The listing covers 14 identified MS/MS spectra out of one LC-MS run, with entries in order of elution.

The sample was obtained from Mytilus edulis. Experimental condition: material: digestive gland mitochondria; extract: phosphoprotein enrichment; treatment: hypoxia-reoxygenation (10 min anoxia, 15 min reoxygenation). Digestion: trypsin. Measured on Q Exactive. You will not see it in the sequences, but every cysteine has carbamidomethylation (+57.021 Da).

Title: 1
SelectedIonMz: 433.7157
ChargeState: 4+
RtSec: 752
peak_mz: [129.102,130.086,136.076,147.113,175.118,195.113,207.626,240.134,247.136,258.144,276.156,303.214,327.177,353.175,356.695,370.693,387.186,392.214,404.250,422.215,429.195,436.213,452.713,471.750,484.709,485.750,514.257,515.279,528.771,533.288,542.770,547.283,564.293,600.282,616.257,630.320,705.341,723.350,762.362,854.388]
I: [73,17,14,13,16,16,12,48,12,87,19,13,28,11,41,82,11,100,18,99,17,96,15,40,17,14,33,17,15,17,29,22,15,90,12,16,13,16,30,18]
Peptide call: NRRPESMVGGDEKEK (99%)
Species: Mytilus edulis; Precursor neutral mass: 1730.834 Da
Peak annotations: y1 (147.113) | y2 (276.156) | y3 (404.250) | y4 (533.288) | y6 (705.341) | y6++ (353.175) | y7 (762.362) | b5++ (327.177) | b6++ (370.693) | b7++ (436.213) | b8++ (485.750) | b9++ (514.257) | b10++ (542.770) | b11++ (600.282) | y1-H2O (129.102) | y1-NH3 (130.086) | y2-H2O (258.144) | y4-H2O (515.279) | y8-H2O++ (422.215) | b6-NH3 (723.350) | b7-NH3 (854.388) | internal-EKE (387.186)

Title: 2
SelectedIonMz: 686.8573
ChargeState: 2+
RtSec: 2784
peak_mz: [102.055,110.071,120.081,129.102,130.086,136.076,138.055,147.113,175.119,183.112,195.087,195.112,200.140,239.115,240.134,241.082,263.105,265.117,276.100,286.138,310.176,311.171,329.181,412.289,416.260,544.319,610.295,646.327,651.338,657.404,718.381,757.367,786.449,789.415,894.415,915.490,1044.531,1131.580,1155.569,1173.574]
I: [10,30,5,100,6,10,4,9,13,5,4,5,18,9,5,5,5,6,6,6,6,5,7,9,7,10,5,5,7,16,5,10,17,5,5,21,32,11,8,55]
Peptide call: AKEEEELQQLR (99%)
Precursor neutral mass: 1371.700 Da
Peak annotations: y1 (175.119) | y3 (416.260) | y4 (544.319) | y5 (657.404) | y6 (786.449) | y7 (915.490) | y8 (1044.531) | y9 (1173.574) | y10++ (651.338) | b2 (200.140) | b3 (329.181) | y9-H2O (1155.569) | b2-NH3 (183.112) | b3-H2O (311.171) | immonium E (102.055)

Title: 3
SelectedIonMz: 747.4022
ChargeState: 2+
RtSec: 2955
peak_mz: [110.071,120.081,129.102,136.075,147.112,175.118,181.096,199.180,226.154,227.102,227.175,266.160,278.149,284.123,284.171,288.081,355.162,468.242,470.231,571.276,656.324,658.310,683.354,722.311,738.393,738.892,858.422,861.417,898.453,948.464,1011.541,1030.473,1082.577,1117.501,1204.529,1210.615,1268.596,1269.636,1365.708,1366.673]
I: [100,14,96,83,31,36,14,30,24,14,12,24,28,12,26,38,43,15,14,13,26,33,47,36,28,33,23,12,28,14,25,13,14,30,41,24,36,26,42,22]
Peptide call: KPGEAIIEAAETHK (99%)
Species: Mytilus edulis; Precursor neutral mass: 1492.790 Da
Peak annotations: y1 (147.112) | y2 (284.171) | y6 (656.324) | y8 (898.453) | y9 (1011.541) | y10 (1082.577) | y13 (1365.708) | y13++ (683.354) | b2 (226.154) | b12 (1210.615) | y1-H2O (129.102) | y2-H2O (266.160) | precursor-H2O++ (738.393) | precursor-NH3++ (738.892) | internal-PGE (284.123) | internal-PGEA (355.162) | internal-PGEAI (468.242) | immonium H (110.071)

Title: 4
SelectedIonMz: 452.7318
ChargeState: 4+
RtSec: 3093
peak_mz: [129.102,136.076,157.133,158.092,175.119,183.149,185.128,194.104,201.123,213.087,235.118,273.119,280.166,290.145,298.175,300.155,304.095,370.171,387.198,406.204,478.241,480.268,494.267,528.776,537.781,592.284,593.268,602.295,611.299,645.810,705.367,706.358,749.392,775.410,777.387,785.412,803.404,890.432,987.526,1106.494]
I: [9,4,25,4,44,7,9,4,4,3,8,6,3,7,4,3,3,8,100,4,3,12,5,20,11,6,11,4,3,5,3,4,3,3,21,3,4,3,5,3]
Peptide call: ALDDKPHPISM(ox)SLPDR (99%)
Species: Mytilus edulis; Precursor neutral mass: 1806.898 Da
Peak annotations: y1 (175.119) | y2 (290.145) | y3 (387.198) | y3++ (194.104) | b2 (185.128) | b3 (300.155) | b7 (777.387) | b9 (987.526) | b9++ (494.267) | b10++ (537.781) | b11++ (611.299) | y1-NH3 (158.092) | y2-NH3 (273.119) | y3-NH3 (370.171) | b10-H2O++ (528.776) | b11-H2O++ (602.295) | b12-H2O++ (645.810) | a2 (157.133) | a7 (749.392) | internal-IS (201.123) | internal-PD (213.087) | internal-PH (235.118) | internal-PIS-H2O (280.166) | internal-PIS (298.175) | internal-DKPH (478.241)

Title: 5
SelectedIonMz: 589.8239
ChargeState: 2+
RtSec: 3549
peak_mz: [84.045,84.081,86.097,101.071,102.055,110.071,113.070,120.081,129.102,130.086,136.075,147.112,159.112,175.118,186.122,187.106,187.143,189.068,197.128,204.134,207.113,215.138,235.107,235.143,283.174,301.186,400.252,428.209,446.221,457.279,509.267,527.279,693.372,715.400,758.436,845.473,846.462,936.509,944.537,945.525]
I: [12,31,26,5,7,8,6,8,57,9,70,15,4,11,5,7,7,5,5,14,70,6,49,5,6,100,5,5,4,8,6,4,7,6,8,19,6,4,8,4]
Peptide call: AYVSSTIGVPGK (99%)
Species: Mytilus edulis; Precursor neutral mass: 1177.633 Da
Peak annotations: y1 (147.112) | y2 (204.134) | y3 (301.186) | y4 (400.252) | y5 (457.279) | y8 (758.436) | y9 (845.473) | y10 (944.537) | b2 (235.107) | y1-H2O (129.102) | y1-NH3 (130.086) | y2-H2O (186.122) | y2-NH3 (187.106) | y3-H2O (283.174) | a2 (207.113) | internal-TI-CO (187.143) | internal-VP (197.128) | internal-TI (215.138) | immonium K-NH3 (84.081) | immonium L/I (86.097) | immonium Y (136.075)

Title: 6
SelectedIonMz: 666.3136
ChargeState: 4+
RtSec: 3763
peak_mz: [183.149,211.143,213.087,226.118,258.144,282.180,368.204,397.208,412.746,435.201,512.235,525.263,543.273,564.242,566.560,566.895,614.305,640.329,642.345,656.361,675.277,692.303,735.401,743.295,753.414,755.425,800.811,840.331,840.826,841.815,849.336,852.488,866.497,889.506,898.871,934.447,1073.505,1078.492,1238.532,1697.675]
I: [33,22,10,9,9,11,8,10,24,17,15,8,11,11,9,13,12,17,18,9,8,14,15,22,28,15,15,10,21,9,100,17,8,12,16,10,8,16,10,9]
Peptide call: IPLADDKLVPDSCCGSNKQECQK (99%)
Species: Mytilus edulis; Precursor neutral mass: 2661.225 Da
Peak annotations: y3 (435.201) | y4 (564.242) | y5 (692.303) | y7 (934.447) | y9 (1078.492) | y10 (1238.532) | y12++ (743.295) | y13++ (800.811) | y14 (1697.675) | y14++ (849.336) | y14+++ (566.560) | y15++ (898.871) | b2 (211.143) | b7 (753.414) | b8 (866.497) | y2-NH3 (258.144) | y5-NH3 (675.277) | y14-H2O++ (840.331) | y14-NH3++ (840.826) | b7-H2O (735.401) | b7-H2O++ (368.204) | a2 (183.149) | internal-PD (213.087) | internal-PLA (282.180) | internal-PLAD (397.208) | internal-PLADD (512.235) | internal-PLADDK (640.329) | y14+++ isotope (566.895)

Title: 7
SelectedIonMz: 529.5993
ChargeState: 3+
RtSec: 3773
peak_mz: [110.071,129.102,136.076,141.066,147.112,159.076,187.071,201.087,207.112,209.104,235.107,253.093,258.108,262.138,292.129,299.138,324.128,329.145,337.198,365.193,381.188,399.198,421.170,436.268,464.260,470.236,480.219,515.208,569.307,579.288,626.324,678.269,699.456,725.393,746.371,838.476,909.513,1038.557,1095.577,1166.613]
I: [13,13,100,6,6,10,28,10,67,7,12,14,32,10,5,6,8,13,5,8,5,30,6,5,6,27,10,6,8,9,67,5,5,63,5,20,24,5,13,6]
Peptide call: AYGEAGEAIVGVAHDK (99%)
Species: Mytilus edulis; Precursor neutral mass: 1585.776 Da
Peak annotations: y1 (147.112) | y2 (262.138) | y3 (399.198) | y4 (470.236) | y5 (569.307) | y6 (626.324) | y7 (725.393) | y8 (838.476) | y9 (909.513) | y10 (1038.557) | y11 (1095.577) | y12 (1166.613) | b2 (235.107) | b3 (292.129) | b4 (421.170) | b7 (678.269) | y1-H2O (129.102) | y3-H2O (381.188) | a2 (207.112) | internal-GE-CO (159.076) | internal-GE (187.071) | internal-EA (201.087) | internal-AH (209.104) | internal-HD (253.093) | internal-GEA (258.108) | internal-AHD (324.128) | internal-AGEA (329.145) | internal-GVAH (365.193) | immonium H (110.071) | immonium Y (136.076)

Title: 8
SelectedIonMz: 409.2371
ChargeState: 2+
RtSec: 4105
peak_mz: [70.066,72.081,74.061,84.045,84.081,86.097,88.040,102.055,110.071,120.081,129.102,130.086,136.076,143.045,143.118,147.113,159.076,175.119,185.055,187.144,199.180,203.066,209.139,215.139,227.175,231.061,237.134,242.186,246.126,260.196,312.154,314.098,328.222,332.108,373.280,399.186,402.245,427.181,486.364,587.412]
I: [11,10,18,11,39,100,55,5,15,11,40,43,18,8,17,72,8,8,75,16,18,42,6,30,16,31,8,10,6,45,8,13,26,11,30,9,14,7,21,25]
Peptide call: DDTLLIK (99%)
Species: Mytilus edulis; Precursor neutral mass: 816.460 Da
Peak annotations: y1 (147.113) | y2 (260.196) | y3 (373.280) | y4 (486.364) | y5 (587.412) | b2 (231.061) | b3 (332.108) | y1-H2O (129.102) | y1-NH3 (130.086) | y2-H2O (242.186) | b3-H2O (314.098) | b4-H2O (427.181) | a1 (88.040) | a2 (203.066) | internal-TL-CO (187.144) | internal-LL-CO (199.180) | internal-TL (215.139) | internal-LL (227.175) | internal-TLL (328.222) | immonium T (74.061) | immonium K-NH3 (84.081) | immonium L/I (86.097)

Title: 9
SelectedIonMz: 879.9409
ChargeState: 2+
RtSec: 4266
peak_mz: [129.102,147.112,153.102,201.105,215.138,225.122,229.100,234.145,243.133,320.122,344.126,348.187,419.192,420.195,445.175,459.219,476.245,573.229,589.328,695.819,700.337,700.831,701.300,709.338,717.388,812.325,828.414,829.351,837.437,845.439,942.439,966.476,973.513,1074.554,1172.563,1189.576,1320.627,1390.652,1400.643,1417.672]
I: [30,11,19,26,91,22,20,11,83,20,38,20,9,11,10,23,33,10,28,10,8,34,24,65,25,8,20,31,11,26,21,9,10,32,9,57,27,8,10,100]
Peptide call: ELVPMDTQQQIQNSK (99%)
Species: Mytilus edulis; Precursor neutral mass: 1757.867 Da
Peak annotations: y1 (147.112) | y2 (234.145) | y3 (348.187) | y4 (476.245) | y5 (589.328) | y6 (717.388) | y7 (845.439) | y8 (973.513) | y9 (1074.554) | y10 (1189.576) | y11 (1320.627) | y12 (1417.672) | y12++ (709.338) | b2 (243.133) | y1-H2O (129.102) | y4-NH3 (459.219) | y7-NH3 (828.414) | y10-NH3 (1172.563) | y12-NH3 (1400.643) | y12-H2O++ (700.337) | y12-NH3++ (700.831) | b2-H2O (225.122) | a2 (215.138) | internal-PM-CO (201.105) | internal-PM (229.100) | internal-PMD (344.126) | internal-PMDT (445.175) | internal-PMDTQ (573.229)

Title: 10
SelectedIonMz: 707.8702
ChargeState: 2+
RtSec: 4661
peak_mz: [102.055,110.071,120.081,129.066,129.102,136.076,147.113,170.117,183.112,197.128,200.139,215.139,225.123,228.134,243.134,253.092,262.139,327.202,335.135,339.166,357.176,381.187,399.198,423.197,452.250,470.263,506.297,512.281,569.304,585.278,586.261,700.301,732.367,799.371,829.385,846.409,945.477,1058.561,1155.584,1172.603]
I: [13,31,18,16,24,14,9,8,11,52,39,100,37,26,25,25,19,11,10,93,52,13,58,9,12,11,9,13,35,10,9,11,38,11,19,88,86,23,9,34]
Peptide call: EINLVNYGLHDK (99%)
Species: Mytilus edulis; Precursor neutral mass: 1413.726 Da
Peak annotations: y1 (147.113) | y2 (262.139) | y3 (399.198) | y4 (512.281) | y5 (569.304) | y6 (732.367) | y7 (846.409) | y8 (945.477) | y9 (1058.561) | y10 (1172.603) | b2 (243.134) | b3 (357.176) | b4 (470.263) | y1-H2O (129.102) | y3-H2O (381.187) | y7-NH3 (829.385) | y10-NH3 (1155.584) | b2-H2O (225.123) | b3-H2O (339.166) | b4-H2O (452.250) | a1 (102.055) | a2 (215.139) | internal-IN-CO (200.139) | internal-IN (228.134) | internal-HD (253.092) | internal-NLV (327.202) | internal-NYG (335.135) | internal-GLHD (423.197) | immonium H (110.071) | immonium Y (136.076)

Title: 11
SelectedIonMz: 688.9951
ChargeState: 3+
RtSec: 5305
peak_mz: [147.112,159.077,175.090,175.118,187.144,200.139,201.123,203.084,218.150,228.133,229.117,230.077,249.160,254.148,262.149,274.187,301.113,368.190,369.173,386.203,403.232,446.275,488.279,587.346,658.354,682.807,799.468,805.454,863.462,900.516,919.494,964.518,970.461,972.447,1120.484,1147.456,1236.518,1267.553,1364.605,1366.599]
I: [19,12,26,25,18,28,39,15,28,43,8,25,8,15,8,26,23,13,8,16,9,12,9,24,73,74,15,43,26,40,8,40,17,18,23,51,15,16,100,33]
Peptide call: AMGTLNIPFGENDRESDAK (90%)
Species: Mytilus edulis; Precursor neutral mass: 2063.963 Da
Peak annotations: y1 (147.112) | y2 (218.150) | y10 (1120.484) | y11 (1267.553) | y12 (1364.605) | y12++ (682.807) | b2 (203.084) | y2-H2O (200.139) | y2-NH3 (201.123) | a2 (175.090) | internal-GEN (301.113) | internal-GTLN (386.203)

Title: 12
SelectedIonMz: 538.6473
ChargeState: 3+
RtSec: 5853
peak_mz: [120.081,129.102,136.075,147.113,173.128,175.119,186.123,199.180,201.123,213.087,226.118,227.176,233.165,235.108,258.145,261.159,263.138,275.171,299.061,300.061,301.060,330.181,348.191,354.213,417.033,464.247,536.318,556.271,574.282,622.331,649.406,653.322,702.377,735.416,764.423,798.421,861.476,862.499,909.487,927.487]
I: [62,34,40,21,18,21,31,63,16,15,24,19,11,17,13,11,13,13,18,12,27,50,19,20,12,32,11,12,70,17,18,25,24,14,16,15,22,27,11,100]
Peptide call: LLFSLLPQKPSDQK (90%)
Precursor neutral mass: 1612.920 Da
Peak annotations: y1 (147.113) | y2 (275.171) | y5 (574.282) | y6 (702.377) | y8 (927.487) | y8++ (464.247) | b2 (227.176) | y1-H2O (129.102) | y2-NH3 (258.145) | y5-H2O (556.271) | a2 (199.180) | internal-SL-CO (173.128) | internal-SL (201.123) | internal-PQ (226.118) | internal-LF-CO (233.165) | internal-FS (235.108) | internal-LF (261.159) | internal-LFS-H2O (330.181) | internal-LFS (348.191) | internal-PQK (354.213) | internal-PQKPSD (653.322) | immonium F (120.081)

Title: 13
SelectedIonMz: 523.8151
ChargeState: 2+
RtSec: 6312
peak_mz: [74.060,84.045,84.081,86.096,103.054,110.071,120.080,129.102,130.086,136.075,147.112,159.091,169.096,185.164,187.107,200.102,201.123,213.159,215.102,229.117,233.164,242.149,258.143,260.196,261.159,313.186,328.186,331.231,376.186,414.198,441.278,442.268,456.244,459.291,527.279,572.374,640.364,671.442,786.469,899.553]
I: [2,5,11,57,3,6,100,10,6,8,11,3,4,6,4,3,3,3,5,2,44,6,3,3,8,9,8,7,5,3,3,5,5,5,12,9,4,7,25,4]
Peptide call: FLDVIQAIK (99%)
Species: Mytilus edulis; Precursor neutral mass: 1045.616 Da
Peak annotations: y1 (147.112) | y2 (260.196) | y3 (331.231) | y4 (459.291) | y5 (572.374) | y6 (671.442) | y7 (786.469) | y8 (899.553) | b2 (261.159) | b3 (376.186) | y1-H2O (129.102) | y1-NH3 (130.086) | y4-NH3 (442.268) | y8-H2O++ (441.278) | a2 (233.164) | internal-VI-CO (185.164) | internal-DV-CO (187.107) | internal-QA (200.102) | internal-LD-CO (201.123) | internal-VI (213.159) | internal-DV (215.102) | internal-LD (229.117) | internal-IQ (242.149) | internal-IQA (313.186) | internal-LDV (328.186) | internal-DVIQ (456.244) | immonium Q-NH3 (84.045) | immonium K-NH3 (84.081) | immonium L/I (86.096) | immonium F (120.080)

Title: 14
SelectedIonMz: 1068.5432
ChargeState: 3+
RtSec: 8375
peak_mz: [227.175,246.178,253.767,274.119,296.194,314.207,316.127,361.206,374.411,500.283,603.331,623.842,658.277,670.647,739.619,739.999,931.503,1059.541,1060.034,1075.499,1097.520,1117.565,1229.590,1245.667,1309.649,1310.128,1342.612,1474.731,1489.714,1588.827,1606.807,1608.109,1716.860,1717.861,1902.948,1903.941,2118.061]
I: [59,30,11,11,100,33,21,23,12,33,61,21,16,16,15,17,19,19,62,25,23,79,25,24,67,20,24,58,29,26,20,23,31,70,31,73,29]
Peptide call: LISLCGDNTITLWEINDKGENTILEDVK (90%)
Precursor neutral mass: 3202.608 Da
Peak annotations: y2 (246.178) | y3 (361.206) | y5 (603.331) | y8 (931.503) | y10 (1117.565) | y11 (1245.667) | y13 (1474.731) | y15 (1716.860) | y16 (1902.948) | b2 (227.175) | b3 (314.207) | b3-H2O (296.194) | internal-LC (274.119) | internal-WE (316.127)